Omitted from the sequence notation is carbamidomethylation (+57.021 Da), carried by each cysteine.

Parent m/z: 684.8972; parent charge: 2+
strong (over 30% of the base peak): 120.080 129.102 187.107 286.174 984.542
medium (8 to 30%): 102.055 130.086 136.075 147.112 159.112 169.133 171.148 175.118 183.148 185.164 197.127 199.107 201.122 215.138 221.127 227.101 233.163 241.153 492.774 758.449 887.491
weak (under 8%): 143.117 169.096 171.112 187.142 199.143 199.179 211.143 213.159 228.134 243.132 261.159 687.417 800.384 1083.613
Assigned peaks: 102.055: imm E, 159.112: a2, 169.096: b2-18, 169.133: int. VP-28, 171.148: int. VV-28, 175.118: y1, 187.107: b2, 187.142: int. TL-28, 197.127: int. VP, 199.107: int. PE-28, 199.143: int. VV, 215.138: int. TL, 227.101: int. PE, 286.174: b3, 492.774: y9^2, 687.417: y6, 758.449: y7, 887.491: y8, 984.542: y9, 1083.613: y10
Plausible peptides:
#1 SVVVPEAGTLQIR | confident
Error: +1.9 ppm
Explained intensity: 62%
Bond coverage: 7 of 12
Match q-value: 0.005

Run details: Cleaved with trypsin. The peptide ions were fragmented by HCD; the mass spectrometer was Q Exactive Plus.